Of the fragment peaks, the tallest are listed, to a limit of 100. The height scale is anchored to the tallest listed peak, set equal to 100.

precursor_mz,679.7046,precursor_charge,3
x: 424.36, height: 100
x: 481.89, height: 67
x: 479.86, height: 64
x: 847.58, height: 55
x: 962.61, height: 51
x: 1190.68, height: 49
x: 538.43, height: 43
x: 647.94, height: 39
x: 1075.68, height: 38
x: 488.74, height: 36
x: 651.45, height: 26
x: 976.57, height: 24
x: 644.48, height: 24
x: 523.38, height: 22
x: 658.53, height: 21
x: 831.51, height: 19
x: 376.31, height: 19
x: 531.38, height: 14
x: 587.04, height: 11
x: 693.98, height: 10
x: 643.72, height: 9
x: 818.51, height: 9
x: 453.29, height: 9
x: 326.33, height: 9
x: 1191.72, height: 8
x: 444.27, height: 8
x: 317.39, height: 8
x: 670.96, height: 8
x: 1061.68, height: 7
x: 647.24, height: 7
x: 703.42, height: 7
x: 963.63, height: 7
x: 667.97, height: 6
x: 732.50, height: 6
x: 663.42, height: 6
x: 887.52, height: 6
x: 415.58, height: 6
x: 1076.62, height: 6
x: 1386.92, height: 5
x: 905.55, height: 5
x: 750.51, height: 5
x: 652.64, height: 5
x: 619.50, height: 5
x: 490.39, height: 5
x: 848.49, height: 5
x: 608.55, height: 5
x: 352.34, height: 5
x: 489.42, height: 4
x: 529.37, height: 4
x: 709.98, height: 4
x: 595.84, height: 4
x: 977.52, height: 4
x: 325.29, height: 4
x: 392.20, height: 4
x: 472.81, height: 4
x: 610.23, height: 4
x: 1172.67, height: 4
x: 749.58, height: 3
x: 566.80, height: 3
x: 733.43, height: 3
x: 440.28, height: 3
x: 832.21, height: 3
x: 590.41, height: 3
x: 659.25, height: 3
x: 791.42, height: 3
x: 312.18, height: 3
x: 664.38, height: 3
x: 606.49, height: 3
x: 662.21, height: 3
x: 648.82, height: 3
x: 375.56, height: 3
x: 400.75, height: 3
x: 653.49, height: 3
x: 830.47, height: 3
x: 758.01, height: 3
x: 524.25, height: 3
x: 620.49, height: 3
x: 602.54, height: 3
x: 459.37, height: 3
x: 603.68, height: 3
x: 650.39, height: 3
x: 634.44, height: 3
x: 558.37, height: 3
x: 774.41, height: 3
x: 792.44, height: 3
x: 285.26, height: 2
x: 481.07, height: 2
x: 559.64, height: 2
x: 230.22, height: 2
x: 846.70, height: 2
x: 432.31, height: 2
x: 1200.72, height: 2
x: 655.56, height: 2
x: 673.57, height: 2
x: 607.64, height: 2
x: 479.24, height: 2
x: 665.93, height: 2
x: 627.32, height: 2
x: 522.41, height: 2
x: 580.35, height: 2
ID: (+229.16)-TTTGLDSAVDPVQM(+15.99)K(+229.16)
Match confidence: firm, 99%
Modified residues: a TMT 6/10/11-plex tag on the N-terminus, oxidation on M14 and a TMT 6/10/11-plex tag on K15; Chemical formula: C81[13C]8H151N19[15N]2O30S; Calculated mass: 2036.0866 Da; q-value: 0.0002; Observed mass: 2036.092 Da; Order not shown by the fragments: T1-T2, T3-G4
Annotation:
ion	m/z
y_3 2+	326.33
y_1	376.31
y_5 2+	424.36
b_2	432.31
b_7 2+	453.29
b_8-H2O 2+	479.86
y_6 2+	481.89
b_8 2+	488.74
y_2	523.38
y_2 iso1	524.25
y_7 2+	531.38
b_9 2+	538.43
b_10-H2O 2+	587.04
b_4	590.41
b_10 2+	595.84
y_3-NH3	634.44
b_11 2+	644.48
y_3	651.45
y_3 iso1	652.64
y_10 2+	667.97
b_12 2+	693.98
b_5	703.42
y_4-H2O	732.50
y_4	750.51
b_13 2+	758.01
b_6	818.51
b_14 2+	831.51
y_5	847.58
y_5 iso1	848.49
b_7-H2O	887.52
b_7	905.55
y_6	962.61
y_6 iso1	963.63
b_8	976.57
b_8 iso1	977.52
y_7	1061.68
b_9	1075.68
b_9 iso1	1076.62
b_10-H2O	1172.67
b_10	1190.68
b_10 iso1	1191.72
b_12	1386.92

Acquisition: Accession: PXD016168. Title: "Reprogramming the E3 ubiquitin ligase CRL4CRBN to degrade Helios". Organism(s): Homo sapiens. Experimental condition: run type: fraction series; strain: Jurkat; material: cells; health: T-cell acute lymphoblastic leukemia cell line; time: 4 hours; tmt channels: vehicle (DMSO) x3, ALV1 1 µM, ALV2 1 µM; fraction: 16. Protease used: trypsin. Peptides were fragmented with CID and the spectra were recorded on Orbitrap Fusion Lumos. Fragment masses are of low resolution, good to about 0.5 m/z.